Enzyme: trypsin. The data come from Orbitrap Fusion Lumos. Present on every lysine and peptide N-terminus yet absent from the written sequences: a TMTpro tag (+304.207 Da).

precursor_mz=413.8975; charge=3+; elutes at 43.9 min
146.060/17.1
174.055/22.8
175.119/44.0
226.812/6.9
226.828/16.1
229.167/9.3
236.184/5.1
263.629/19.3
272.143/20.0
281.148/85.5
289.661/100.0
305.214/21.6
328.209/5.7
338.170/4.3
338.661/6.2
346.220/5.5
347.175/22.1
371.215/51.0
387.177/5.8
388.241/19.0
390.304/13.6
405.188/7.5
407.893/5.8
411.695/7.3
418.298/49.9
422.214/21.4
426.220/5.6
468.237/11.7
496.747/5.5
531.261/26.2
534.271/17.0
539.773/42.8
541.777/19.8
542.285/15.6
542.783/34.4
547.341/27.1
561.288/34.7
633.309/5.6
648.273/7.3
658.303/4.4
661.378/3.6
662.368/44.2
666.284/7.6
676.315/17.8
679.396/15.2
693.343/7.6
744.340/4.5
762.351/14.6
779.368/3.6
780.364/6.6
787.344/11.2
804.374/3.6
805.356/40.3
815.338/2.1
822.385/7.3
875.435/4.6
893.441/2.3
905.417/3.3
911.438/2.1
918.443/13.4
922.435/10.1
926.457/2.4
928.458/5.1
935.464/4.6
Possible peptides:
1. LEDW(+3.99)GRR	90%
Mods: oxidation to kynurenine on W4 | Chemical formula: C47[13C]7H87N15[15N]2O16 | Matched intensity: 56% | Backbone bonds with an ion: 5 of 6 | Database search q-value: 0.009 | Observed mass: 1238.671 Da | Residues whose order the peaks leave open: G5-R6
Fragment assignments:
175.119  y1
281.148  y4-NH3 2+
289.661  y4 2+
305.214  whole tag
338.170  y5-H2O 2+
338.661  y5-NH3 2+
347.175  y5 2+
371.215  y3-NH3
388.241  y3
390.304  a1
407.893  p-H2O 3+
411.695  y6 2+
418.298  b1
547.341  b2
561.288  y4-NH3
662.368  b3
676.315  y5-NH3
693.343  y5
804.374  y6-H2O
805.356  y6-NH3
822.385  y6